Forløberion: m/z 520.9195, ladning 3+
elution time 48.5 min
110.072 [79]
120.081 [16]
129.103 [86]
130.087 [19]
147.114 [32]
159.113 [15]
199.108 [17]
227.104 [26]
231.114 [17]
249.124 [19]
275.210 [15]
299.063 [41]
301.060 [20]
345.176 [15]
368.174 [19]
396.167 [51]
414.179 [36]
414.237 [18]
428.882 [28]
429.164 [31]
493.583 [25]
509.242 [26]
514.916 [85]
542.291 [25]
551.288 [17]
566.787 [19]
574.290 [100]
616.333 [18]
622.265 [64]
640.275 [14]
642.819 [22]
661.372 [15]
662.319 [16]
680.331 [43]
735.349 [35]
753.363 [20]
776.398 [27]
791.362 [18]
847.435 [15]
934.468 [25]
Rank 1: PDTDPTASDAEWKK
Confidence in the match: more likely than not
Other contenders: n/a
Measured neutral mass: 1559.737 Da
Peak annotations:
ion	m/z
y1-H2O	129.10
y1-NH3	130.09
y1	147.11
y2	275.21
b4	429.16
y10++	566.79
y5	661.37
y6	776.40
y8	934.47

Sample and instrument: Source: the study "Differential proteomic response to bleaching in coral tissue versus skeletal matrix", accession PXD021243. Conditions of this sample: organism: Montipora capitata; material: skeletal matrix; treatment: non-bleached. Proteins were subjected to digestion with trypsin. Spectra were recorded on Q Exactive using HCD fragmentation.